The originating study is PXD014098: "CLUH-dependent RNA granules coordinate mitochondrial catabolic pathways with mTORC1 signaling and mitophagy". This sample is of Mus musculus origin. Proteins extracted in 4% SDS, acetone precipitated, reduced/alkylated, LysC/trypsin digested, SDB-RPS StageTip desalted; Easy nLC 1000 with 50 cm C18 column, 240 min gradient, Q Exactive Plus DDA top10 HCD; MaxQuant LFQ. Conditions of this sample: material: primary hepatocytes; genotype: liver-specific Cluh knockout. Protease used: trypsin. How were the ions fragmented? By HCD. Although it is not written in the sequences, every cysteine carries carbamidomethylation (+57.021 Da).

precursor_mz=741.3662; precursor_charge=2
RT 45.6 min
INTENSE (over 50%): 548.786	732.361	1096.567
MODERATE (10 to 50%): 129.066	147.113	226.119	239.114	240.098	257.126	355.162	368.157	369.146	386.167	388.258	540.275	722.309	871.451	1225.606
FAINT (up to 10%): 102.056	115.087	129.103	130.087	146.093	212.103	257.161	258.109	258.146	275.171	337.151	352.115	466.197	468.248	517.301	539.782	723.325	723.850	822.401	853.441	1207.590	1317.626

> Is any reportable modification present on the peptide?
Modifications to report: none.

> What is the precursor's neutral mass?
1480.718 Da, i.e. (m/z − 1.00728) × 2.

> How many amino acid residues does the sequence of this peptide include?
12 amino acid residues.

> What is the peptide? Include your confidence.
1) QQEPQEPQELQK | confident, 99%

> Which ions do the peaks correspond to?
[(102.056, "Imm-E"), (129.103, "y1-H2O"), (130.087, "y1-NH3"), (147.113, "y1"), (226.119, "int PQ"), (239.114, "b2-H2O"), (240.098, "b2-NH3"), (257.126, "b2"), (257.161, "y2-H2O"), (258.109, "int QE"), (258.146, "y2-NH3"), (275.171, "y2"), (337.151, "int QEP-H2O"), (355.162, "int QEP"), (368.157, "b3-H2O"), (369.146, "b3-NH3"), (386.167, "b3"), (388.258, "y3"), (466.197, "b4-NH3"), (468.248, "int PQEL"), (517.301, "y4"), (539.782, "y9-H2O²⁺"), (540.275, "y9-NH3²⁺"), (548.786, "y9²⁺"), (722.309, "b6-H2O"), (732.361, "precursor-H2O²⁺"), (853.441, "y7-H2O"), (871.451, "y7"), (1096.567, "y9"), (1207.590, "y10-H2O"), (1225.606, "y10"), (1317.626, "b11-H2O")]

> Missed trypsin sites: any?
Missed cleavages: none.

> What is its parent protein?
Interferon alpha-inducible protein 27-like protein 2B (Ifi27l2b, Q8VC49), residues 248 to 259.

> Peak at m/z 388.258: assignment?
The identity of the m/z 388.258 peak is y3: the last 3 residues (LQK), charge 1+.